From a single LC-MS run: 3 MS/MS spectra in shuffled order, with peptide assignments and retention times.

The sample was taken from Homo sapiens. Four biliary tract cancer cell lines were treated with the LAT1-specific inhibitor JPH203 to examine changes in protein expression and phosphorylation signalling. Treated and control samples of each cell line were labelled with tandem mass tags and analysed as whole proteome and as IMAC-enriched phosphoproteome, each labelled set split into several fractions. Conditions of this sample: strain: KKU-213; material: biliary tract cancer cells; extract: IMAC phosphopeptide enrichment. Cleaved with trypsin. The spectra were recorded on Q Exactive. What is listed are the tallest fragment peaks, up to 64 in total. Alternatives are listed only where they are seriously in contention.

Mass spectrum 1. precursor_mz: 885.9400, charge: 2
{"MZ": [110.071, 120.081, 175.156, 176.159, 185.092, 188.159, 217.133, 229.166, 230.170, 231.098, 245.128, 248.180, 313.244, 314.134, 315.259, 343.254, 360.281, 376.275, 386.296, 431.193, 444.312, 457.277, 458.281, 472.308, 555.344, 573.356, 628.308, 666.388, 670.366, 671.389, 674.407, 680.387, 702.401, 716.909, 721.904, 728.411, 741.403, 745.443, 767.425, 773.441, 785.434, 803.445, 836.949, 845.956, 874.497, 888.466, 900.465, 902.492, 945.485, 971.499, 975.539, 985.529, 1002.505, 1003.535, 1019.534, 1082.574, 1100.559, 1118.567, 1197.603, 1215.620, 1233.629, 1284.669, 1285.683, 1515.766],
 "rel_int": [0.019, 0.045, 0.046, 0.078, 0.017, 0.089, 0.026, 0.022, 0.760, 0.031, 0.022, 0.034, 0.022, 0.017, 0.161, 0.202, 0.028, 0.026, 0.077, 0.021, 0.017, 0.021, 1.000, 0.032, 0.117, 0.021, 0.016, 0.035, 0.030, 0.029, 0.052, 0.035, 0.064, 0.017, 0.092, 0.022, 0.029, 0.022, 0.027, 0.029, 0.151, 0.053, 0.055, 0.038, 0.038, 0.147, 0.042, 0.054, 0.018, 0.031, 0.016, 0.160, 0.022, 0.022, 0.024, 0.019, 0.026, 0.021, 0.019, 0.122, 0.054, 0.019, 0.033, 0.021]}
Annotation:
F immonium: 120.08
internal PF-CO: 217.13
tag ion: 230.17
y2: 231.10
internal PF: 245.13
y3-H3PO4: 314.13
a1: 315.26
b1: 343.25
internal DPFA: 431.19
b2: 458.28
internal GGK[TMT6plex]: 472.31
y4-H3PO4: 671.39
a4: 674.41
b9++: 680.39
b4: 702.40
b10-H3PO4++: 721.90
y5-H3PO4: 728.41
a5: 745.44
b5: 773.44
y6-H3PO4: 785.43
parent-H3PO4++: 836.95
b6: 888.47
y7-H3PO4: 900.47
b7: 945.49
y8-H3PO4: 971.50
b8: 1002.51
y9-H3PO4: 1118.57
y10-H3PO4: 1215.62
Peptide matches:
  [TMT6plex]-LDPFADGGK[TMT6plex]T[Phospho]PD - 0.99
tR = 75.5 min

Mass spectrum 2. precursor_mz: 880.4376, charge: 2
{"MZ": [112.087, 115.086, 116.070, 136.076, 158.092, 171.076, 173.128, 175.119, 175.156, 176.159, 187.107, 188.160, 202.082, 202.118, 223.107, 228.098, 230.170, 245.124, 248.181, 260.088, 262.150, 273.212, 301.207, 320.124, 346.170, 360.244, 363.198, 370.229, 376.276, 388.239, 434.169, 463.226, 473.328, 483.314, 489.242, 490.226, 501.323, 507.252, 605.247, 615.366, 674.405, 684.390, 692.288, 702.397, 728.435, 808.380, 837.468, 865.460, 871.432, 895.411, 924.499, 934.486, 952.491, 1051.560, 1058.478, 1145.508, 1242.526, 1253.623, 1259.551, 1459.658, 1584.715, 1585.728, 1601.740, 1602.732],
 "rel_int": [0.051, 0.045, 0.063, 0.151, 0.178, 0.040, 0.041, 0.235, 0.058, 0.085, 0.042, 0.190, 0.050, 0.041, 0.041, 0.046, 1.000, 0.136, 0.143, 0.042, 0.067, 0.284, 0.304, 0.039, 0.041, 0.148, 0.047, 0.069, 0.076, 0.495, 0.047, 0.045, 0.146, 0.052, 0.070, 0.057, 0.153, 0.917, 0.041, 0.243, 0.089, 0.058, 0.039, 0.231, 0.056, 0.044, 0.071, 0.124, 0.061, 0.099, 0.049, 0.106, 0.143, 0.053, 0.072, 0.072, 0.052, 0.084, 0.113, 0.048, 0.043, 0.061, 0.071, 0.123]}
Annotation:
R-NH3 immonium: 112.09
Y immonium: 136.08
y1-NH3: 158.09
y1: 175.12
internal SV: 187.11
internal NS: 202.08
tag ion: 230.17
y2-NH3: 245.12
internal SDG: 260.09
y2: 262.15
a1: 273.21
b1: 301.21
y3-NH3: 346.17
a2: 360.24
y3: 363.20
b2-H2O: 370.23
b2: 388.24
a3: 473.33
b3-H2O: 483.31
y5-H2O: 489.24
y5-NH3: 490.23
b3: 501.32
y5: 507.25
y6-NH3: 605.25
b4: 615.37
a5: 674.41
b5-H2O: 684.39
y7-NH3: 692.29
b5: 702.40
y8: 808.38
a6: 837.47
b6: 865.46
parent-H2O++: 871.43
y9: 895.41
a7: 924.50
b7-H2O: 934.49
b7: 952.49
b8: 1051.56
y10: 1058.48
y11: 1145.51
y12-NH3: 1242.53
b10: 1253.62
y12: 1259.55
y14: 1459.66
Peptide matches:
  [TMT6plex]-ASINSYSVSDGSTSR - 0.99
tR = 48.7 min

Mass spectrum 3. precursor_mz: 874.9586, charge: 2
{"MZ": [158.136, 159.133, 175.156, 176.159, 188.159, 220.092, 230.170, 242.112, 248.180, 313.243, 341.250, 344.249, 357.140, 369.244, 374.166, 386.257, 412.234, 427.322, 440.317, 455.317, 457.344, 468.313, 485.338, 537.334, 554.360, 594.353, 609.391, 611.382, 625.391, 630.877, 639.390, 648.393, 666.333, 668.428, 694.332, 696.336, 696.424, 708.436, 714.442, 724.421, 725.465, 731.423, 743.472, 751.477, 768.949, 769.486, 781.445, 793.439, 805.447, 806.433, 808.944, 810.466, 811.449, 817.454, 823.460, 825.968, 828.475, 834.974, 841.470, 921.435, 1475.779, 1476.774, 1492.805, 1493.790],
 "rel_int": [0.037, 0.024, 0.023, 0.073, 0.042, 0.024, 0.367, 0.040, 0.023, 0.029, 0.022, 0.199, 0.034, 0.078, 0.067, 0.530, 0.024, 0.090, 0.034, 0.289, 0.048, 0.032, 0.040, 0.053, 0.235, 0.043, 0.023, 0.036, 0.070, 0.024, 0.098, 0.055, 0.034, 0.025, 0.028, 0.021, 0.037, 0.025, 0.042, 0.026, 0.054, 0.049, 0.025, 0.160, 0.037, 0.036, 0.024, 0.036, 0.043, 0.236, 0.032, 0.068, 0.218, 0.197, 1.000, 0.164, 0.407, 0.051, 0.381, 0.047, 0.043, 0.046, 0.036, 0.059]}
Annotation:
y2: 220.09
tag ion: 230.17
internal PGS: 242.11
y4-NH3: 357.14
y4: 374.17
b6-H3PO4++: 412.23
internal PK[TMT6plex]-CO: 427.32
internal PK[TMT6plex]: 455.32
a2: 457.34
b2-NH3: 468.31
b2: 485.34
b3-H3PO4: 554.36
internal PK[TMT6plex]PG: 609.39
b4-H3PO4: 611.38
b8-H3PO4++: 639.39
internal PK[TMT6plex]PGS: 696.42
b5-H3PO4: 708.44
y5: 731.42
y6-H2O: 810.47
y6-NH3: 811.45
b6-H3PO4: 823.46
parent-H3PO4++: 825.97
y6: 828.48
b6: 921.44
Peptide matches:
  [TMT6plex]-RVS[Phospho]GPDPK[TMT6plex]PGSN - 0.99
tR = 41.3 min